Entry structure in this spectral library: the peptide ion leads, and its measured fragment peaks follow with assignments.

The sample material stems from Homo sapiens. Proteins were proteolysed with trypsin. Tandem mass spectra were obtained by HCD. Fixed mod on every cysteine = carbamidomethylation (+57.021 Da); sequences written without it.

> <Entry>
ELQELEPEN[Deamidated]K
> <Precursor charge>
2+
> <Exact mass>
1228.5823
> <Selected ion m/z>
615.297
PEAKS
mz[110.071]=4
mz[129.066]=4
mz[129.102]=16 [y1-H2O]
mz[130.087]=2 [y1-NH3]
mz[136.075]=3
mz[147.112]=11 [y1]
mz[175.118]=3
mz[181.097]=3
mz[197.128]=25
mz[209.091]=3
mz[215.138]=42 [a2]
mz[225.123]=16 [b2-H2O]
mz[240.097]=4 [int(QE-H2O)]
mz[241.081]=14
mz[242.149]=12 [int(LQ)]
mz[243.133]=10 [b2]
mz[244.132]=3
mz[251.150]=3
mz[258.107]=24 [int(QE)]
mz[262.139]=24 [y2]
mz[342.128]=9 [int(PEN[Deamidated])]
mz[343.179]=25
mz[352.924]=3
mz[353.181]=48 [b3-H2O]
mz[354.167]=11 [b3-NH3]
mz[371.192]=10 [b3]
mz[376.219]=3
mz[391.179]=3 [y3]
mz[405.422]=2
mz[454.229]=3
mz[470.221]=4 [y4-H2O]
mz[482.223]=33 [b4-H2O]
mz[485.228]=29 [y8-H2O(2+)]
mz[487.250]=22
mz[488.234]=100 [y4]
mz[494.232]=5 [y8(2+)]
mz[500.230]=3 [b4]
mz[554.616]=3
mz[557.255]=10
mz[558.806]=4
mz[587.314]=4
mz[588.297]=21
mz[595.308]=4 [b5-H2O]
mz[598.279]=5
mz[599.262]=26 [y5-H2O]
mz[612.295]=3
mz[617.274]=20 [y5]
mz[651.258]=6
mz[667.335]=4
mz[685.349]=44
mz[708.331]=3
mz[729.375]=3
mz[730.359]=25 [y6]
mz[746.390]=4
mz[764.344]=4
mz[765.335]=5
mz[841.392]=9 [y7-H2O]
mz[851.376]=4
mz[859.402]=30 [y7]
mz[969.448]=4 [y8-H2O]
mz[970.436]=12 [y8-NH3]
mz[987.467]=19 [y8]
mz[1007.427]=12
mz[1121.516]=5
END
Match probability: 99%